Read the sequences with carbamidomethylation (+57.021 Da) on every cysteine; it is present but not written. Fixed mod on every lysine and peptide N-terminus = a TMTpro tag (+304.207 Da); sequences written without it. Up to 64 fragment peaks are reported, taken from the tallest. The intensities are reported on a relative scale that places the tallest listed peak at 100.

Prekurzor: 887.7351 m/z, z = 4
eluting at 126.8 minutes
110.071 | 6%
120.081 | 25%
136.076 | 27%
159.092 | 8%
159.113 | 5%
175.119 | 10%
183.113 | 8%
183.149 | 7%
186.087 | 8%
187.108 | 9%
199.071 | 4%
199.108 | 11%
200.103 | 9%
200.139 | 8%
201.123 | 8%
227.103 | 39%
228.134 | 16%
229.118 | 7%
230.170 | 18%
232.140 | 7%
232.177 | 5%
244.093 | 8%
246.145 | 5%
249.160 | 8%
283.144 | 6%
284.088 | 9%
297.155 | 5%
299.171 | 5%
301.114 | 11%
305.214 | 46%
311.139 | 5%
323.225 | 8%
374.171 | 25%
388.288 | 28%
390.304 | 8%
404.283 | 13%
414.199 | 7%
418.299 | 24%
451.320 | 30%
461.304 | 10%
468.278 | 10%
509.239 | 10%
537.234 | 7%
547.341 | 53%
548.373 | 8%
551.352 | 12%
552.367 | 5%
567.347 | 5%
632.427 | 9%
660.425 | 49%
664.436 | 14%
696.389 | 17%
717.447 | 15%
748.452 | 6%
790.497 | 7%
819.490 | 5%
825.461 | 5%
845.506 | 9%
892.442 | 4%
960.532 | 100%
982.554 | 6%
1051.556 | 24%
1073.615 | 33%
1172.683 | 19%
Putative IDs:
* LEIGQDLVQVSVAQYADTVKPEFYLN: very likely
Error: +0.2 ppm
Share of listed intensity explained: 66%
Cleavages seen: 9 of 25
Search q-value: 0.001
Source protein: Collagen alpha-3(VI) chain (Col6a3, E9PWQ3)
Position in protein: 474-499
Observed mass: 3546.911 Da
Cleavage: one end was not made by the enzyme
Explained peaks:
246.145: y2
418.299: b1
547.341: b2
660.425: b3
717.447: b4
845.506: b5
960.532: b6
1073.615: b7
1172.683: b8
228.134: y2-18
229.118: y2-17
390.304: a1
632.427: a3
159.113: int. VS-28
183.113: int. TV-18
186.087: int. GQ
187.108: int. VS
199.108: int. PE-28
200.103: int. AQ
201.123: int. TV
227.103: int. PE
244.093: int. QD
283.144: int. FY-28
299.171: int. IGQ
301.114: int. GQD
311.139: int. FY
374.171: int. PEF
414.199: int. IGQD
537.234: int. PEFY
748.452: int. DTVK
120.081: F immonium
136.076: Y immonium
305.214: cleaved tag

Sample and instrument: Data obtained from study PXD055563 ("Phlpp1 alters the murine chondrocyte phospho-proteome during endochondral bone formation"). Sample species: Mus musculus. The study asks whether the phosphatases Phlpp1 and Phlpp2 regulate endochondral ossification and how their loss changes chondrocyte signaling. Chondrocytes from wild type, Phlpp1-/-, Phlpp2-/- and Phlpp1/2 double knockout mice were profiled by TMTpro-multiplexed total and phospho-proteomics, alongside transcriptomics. The sample: material: chondrocytes; extract: total protein (unenriched); fraction: 07. Digest: trypsin. Instrument for these spectra: Orbitrap Fusion Lumos.